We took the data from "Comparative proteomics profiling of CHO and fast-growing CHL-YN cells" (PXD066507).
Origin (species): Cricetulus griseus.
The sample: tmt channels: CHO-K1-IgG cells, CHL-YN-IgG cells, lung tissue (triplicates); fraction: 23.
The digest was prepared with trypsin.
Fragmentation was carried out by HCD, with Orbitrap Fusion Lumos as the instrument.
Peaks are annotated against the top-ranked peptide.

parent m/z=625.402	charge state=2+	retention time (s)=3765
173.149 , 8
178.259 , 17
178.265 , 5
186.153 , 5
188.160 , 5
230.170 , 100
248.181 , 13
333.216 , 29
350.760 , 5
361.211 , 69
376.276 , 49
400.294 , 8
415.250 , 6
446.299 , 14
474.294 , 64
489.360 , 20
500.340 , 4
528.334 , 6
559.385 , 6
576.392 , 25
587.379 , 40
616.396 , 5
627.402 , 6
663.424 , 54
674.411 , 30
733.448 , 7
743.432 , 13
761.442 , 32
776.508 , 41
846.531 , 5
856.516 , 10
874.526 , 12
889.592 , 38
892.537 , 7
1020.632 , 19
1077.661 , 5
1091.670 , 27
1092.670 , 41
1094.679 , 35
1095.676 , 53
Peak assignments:
y1	376.276
y2	489.360
y3	576.392
y4	663.424
y5	776.508
y6	889.592
b1	361.211
b2	474.294
b3	587.379
b4	674.411
b5	761.442
b6	874.526
b5-H2O	743.432
b6-H2O	856.516
a1	333.216
a2	446.299
a3	559.385
a5	733.448
a6	846.531
prec-H2O++	616.396
tag ion	230.170
Sequence: [TMT6plex]-MLLSSIK[TMT6plex]
Match confidence: 99%
PTMs: a TMT 6/10/11-plex tag on the N-terminus and a TMT 6/10/11-plex tag on K7
Elemental formula: C51[13C]8H106N10[15N]2O14S
Intensity explained: 71%
Bond coverage: 6 of 6
Observed mass: 1248.789 Da